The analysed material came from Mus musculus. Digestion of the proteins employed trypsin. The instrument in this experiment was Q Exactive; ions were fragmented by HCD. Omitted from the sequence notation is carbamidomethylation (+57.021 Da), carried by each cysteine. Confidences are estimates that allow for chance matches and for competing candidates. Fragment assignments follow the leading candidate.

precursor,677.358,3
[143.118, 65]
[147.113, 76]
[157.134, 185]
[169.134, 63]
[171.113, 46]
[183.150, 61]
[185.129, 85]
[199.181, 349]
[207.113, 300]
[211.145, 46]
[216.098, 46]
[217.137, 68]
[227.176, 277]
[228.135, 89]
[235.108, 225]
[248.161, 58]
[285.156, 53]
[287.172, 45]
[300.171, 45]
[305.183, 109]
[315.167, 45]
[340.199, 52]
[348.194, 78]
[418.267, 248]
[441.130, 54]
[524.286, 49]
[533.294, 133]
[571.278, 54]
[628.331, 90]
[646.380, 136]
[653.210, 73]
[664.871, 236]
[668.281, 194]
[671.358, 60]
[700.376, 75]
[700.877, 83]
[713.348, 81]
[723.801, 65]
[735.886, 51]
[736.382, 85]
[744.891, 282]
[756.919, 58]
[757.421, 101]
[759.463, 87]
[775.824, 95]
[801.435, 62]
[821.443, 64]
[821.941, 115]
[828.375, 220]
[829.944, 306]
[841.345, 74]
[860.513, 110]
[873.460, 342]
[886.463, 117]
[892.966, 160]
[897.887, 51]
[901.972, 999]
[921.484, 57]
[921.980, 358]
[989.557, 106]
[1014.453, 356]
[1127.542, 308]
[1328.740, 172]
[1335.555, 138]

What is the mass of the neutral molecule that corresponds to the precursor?
In daltons, 2029.052, from (m/z − 1.00728) × 3.

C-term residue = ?
Lysine, written K.

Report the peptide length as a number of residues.
The peptide is 20 residues long.

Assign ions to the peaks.
147.11 y1 | 248.16 y2 | 305.18 y3 | 418.27 y4 | 533.29 y5 | 646.38 y6 | 759.46 y7 | 860.51 y8 | 989.56 y9 | 1328.74 y12 | 664.87 y12++ | 744.89 y13++ | 801.44 y14++ | 829.94 y15++ | 873.46 y16++ | 901.97 y17++ | 228.14 b3 | 285.16 b4 | 287.17 y3-H2O | 735.89 y13-H2O++ | 736.38 y13-NH3++ | 892.97 y17-H2O++ | 524.29 b7-H2O | 671.36 precursor-H2O+++ | 143.12 GL-CO internal | 171.11 GL internal | 199.18 LI-CO internal | 227.18 LI internal | 315.17 GLGS internal | 340.20 PNK internal

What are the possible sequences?
* GGLGSGICPNKETLIDLGTK (99%)

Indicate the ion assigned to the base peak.
The annotation at m/z 901.972 is y17++, which stands for the last 17 residues (GSGICPNKETLIDLGTK), charge 2+.

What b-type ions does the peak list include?
b3 and b4.